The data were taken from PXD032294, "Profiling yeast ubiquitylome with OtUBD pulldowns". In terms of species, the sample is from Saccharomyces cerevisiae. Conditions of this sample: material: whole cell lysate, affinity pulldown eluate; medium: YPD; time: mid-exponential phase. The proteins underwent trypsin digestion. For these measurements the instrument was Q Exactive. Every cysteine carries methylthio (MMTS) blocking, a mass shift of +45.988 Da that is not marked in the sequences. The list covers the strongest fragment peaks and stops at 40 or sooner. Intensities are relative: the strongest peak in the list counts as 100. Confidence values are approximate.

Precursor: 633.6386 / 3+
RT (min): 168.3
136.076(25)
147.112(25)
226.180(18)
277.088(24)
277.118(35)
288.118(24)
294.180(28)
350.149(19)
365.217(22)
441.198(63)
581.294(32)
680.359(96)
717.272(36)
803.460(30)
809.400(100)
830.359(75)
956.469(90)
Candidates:
1. M[Oxidation]EPIDDILFEVTDAFK 50%
2. M[Oxidation]EPIDDLLFEVTDAFK 50%
Annotated peaks for the first candidate: y1 = 147.112, y2 = 294.180, y3 = 365.217, y5 = 581.294, y6 = 680.359, y7 = 809.400, y8 = 956.469, b2 = 277.088, b6 = 717.272, b7 = 830.359, internal-FE = 277.118, internal-TDA = 288.118, internal-PIDD = 441.198